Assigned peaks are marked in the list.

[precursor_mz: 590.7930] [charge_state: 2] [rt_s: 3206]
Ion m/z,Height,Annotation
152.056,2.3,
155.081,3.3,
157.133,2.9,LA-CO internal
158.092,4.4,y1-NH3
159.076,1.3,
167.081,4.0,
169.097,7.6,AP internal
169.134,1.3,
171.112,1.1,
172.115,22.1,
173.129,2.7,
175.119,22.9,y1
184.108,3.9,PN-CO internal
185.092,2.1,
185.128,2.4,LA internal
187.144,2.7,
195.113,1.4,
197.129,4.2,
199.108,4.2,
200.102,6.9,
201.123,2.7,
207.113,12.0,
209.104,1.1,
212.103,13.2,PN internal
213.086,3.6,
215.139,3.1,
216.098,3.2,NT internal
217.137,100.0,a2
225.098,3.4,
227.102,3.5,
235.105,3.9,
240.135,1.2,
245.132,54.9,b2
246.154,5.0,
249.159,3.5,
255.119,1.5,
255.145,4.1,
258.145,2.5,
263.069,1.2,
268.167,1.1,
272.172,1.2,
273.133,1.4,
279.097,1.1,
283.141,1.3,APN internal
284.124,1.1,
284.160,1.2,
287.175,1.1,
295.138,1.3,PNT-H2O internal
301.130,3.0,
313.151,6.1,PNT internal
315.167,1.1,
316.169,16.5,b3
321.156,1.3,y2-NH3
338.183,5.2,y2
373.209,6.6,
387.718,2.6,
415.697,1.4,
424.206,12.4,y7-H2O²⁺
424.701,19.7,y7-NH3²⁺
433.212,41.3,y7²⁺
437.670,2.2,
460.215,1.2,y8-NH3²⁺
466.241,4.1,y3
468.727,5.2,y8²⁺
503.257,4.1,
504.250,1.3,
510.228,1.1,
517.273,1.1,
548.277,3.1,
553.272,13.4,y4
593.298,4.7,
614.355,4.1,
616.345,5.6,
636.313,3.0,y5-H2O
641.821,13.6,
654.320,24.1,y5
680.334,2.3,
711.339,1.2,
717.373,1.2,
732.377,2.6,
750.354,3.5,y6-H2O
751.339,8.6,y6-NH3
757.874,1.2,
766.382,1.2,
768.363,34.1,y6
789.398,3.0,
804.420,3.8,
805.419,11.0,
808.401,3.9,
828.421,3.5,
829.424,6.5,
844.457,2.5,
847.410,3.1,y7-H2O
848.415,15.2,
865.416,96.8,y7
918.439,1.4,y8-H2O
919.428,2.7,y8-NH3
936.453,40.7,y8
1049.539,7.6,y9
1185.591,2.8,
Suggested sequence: MLAPNTSQYR, probability 99%
Elemental formula: C50H81N15O16S; Calculated mass: 1179.5706 Da; Mass error: +0.7 ppm; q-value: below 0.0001; Organism: Ruegeria pomeroyi; Precursor neutral mass: 1179.571 Da; Residues the ladder does not order: none

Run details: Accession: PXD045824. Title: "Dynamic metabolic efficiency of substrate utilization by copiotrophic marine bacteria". Species listed for the study: Alteromonas macleodii and Ruegeria pomeroyi DSS-3. Sample details: strain: DSS-3; material: cells; medium: glucose + acetate. Enzyme used for proteolysis: trypsin. The data come from Orbitrap Fusion.